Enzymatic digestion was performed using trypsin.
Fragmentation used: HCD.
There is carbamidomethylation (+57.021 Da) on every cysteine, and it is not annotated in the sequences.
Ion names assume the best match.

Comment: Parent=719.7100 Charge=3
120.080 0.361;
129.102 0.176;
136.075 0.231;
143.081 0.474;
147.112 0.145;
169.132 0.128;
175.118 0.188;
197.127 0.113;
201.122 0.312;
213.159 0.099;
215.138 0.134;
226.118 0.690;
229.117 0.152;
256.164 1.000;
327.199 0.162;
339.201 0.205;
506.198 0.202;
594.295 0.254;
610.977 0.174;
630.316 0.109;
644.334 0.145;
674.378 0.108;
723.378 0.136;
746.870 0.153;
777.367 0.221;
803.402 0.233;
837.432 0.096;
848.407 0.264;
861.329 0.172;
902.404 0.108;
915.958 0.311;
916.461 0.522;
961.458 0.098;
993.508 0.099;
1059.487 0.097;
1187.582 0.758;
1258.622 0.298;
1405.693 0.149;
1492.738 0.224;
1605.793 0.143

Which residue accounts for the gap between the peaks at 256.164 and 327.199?
The gap comes to 71.035. The residue that fits is alanine (A), residue mass 71.037.

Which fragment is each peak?
256.164,b2
1187.582,y10
226.118,internal-PQ
916.461,y16 2+ iso1
143.081,b1
120.080,F immonium
201.122,internal-IS
915.958,y16 2+
1258.622,y11
848.407,y7
594.295,y10 2+
803.402,y14 2+
1492.738,y13
777.367,y6
339.201,internal-PQI
129.102,y1-H2O
610.977,y16 3+
327.199,b3
746.870,y13 2+
1405.693,y12
644.334,internal-PQISFA
147.112,y1
1605.793,y14

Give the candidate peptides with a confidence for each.
(carb)-VLAPQISFAPEIASEEERK
Conf.: near certain
Lower-ranked matches: none